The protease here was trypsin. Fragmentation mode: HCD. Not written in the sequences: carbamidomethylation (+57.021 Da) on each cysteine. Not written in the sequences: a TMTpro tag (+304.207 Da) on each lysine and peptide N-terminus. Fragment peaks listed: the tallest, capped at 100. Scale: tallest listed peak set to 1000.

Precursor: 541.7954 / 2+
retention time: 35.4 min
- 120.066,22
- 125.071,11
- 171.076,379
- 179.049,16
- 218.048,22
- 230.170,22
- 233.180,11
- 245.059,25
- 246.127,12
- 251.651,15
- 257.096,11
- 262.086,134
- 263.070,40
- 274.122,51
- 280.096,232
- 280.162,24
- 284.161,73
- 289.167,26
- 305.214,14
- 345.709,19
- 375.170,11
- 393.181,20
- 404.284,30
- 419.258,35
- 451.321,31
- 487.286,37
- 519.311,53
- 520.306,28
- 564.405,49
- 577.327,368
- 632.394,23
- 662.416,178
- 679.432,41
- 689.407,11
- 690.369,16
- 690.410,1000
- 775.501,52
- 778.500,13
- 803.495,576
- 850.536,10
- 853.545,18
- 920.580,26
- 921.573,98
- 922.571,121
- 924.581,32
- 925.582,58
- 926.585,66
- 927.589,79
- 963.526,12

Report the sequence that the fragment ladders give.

Given a precursor m/z of 541.7954 and a charge of 2+, the neutral mass equals 1081.576 Da.

y ladder as read from the C-terminus, with water plus a proton (19.018) as the base:
y1 120.066: +101.048 = T
y2 280.096: +160.030 = C(+57.02)
y3 393.181: +113.085 = L/I
From the end of the y ladder to the whole peptide (MH+): 689.40 = a stretch that the mass alone does not identify

Starting from a proton (1.007), the b series reads from the N-terminus:
b1 419.258: +418.251 = N with the terminal +304.21
b2 520.306: +101.048 = T
b3 577.327: +57.021 = G
b4 690.410: +113.083 = L/I
b5 803.495: +113.085 = L/I
b6 963.526: +160.031 = C(+57.02)
(MH+ - H2O) less the final b ion: 101.05 = T

For the matched peptide, NTGIICT, the calculated mass is 1081.576 Da. Caveat: nothing in these steps tells L from I.

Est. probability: 99%
Assignments:
120.066  y1
246.127  internal IC-CO
262.086  y2-H2O
274.122  internal IC
280.096  y2
305.214  intact tag
375.170  y3-H2O
393.181  y3
419.258  b1
520.306  b2
577.327  b3
662.416  a4
690.410  b4
775.501  a5
803.495  b5
963.526  b6